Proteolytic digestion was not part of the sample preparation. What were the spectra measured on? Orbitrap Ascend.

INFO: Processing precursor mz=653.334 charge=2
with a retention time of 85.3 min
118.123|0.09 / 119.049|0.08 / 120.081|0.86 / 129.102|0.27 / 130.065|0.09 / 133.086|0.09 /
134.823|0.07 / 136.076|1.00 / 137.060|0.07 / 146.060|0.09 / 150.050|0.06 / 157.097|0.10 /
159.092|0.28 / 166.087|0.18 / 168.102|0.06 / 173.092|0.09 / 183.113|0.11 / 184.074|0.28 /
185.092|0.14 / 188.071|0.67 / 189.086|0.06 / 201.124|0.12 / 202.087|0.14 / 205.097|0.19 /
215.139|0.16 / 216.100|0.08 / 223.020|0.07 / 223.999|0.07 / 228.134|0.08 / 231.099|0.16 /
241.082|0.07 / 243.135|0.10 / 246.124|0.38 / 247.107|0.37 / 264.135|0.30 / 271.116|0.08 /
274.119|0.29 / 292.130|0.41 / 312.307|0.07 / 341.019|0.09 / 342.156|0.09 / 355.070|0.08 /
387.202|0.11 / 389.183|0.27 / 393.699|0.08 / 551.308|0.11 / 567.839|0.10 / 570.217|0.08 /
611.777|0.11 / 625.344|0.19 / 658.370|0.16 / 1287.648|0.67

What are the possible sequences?
QYIQDRIPSW 99%

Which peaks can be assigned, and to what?
136.076 (immonium Y), 159.092 (immonium W), 205.097 (y(1)), 264.135 (a(2)), 274.119 (b(2)-18), 292.130 (b(2)), 387.202 (y(6)^2), 389.183 (y(3)), 393.699 (b(6)-18^2), 658.370 (y(5))